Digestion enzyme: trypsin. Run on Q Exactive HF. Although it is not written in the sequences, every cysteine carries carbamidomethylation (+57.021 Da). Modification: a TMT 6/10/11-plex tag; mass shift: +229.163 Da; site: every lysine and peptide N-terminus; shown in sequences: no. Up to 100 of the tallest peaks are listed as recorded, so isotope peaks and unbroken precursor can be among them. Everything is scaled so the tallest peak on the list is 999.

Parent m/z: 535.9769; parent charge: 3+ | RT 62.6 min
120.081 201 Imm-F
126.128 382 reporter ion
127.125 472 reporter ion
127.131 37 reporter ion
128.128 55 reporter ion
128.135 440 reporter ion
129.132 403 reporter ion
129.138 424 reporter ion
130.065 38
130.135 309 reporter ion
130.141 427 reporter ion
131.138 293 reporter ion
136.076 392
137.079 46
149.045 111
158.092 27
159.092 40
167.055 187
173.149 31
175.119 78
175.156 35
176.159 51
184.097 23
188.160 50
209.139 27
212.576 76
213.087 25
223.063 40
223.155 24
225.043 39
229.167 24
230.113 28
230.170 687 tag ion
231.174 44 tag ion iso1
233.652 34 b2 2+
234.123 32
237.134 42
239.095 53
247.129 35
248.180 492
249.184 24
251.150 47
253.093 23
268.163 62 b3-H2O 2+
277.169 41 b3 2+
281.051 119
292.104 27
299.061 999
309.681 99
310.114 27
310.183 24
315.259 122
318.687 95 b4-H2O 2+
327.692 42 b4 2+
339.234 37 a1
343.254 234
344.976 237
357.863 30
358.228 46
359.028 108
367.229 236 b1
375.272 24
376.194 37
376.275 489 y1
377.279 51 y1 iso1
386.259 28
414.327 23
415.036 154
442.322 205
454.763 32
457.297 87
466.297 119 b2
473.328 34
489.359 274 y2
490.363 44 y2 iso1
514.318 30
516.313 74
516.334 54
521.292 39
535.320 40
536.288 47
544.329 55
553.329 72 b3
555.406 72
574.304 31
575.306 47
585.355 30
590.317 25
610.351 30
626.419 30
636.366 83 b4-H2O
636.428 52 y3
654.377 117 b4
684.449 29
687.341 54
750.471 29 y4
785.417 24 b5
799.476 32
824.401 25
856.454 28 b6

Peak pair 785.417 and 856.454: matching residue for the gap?
Subtraction gives 71.037, which matches the residue mass of alanine (A) (71.037).

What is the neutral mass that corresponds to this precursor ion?
First m/z − 1.00728, then × 3: 1604.909 Da.

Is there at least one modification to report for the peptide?
No, nothing to report.

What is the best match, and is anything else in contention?
HVSTMANFLK
Certainty: 99%

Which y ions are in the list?
y1, y2, y3 and y4.

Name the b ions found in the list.
b1, b2, b3, b4, b5 and b6.